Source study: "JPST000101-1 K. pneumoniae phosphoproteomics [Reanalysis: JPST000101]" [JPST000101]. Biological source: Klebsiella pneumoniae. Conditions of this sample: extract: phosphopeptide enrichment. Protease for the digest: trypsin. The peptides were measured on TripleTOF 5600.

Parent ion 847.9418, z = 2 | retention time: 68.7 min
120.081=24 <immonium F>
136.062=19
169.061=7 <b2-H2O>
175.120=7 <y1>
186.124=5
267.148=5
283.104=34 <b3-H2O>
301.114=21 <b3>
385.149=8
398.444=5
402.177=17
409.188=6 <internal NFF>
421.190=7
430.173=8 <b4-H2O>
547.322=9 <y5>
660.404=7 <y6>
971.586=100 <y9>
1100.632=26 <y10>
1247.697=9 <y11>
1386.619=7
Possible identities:
* EGNFFEPTILTGITR: 0.99
Theoretical neutral mass: 1693.8675 Da
Precursor mass error: +0.9 ppm
Explained intensity: 78%
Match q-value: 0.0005
Stretches of unproven order: E1-N3, P7-I9, T11-T14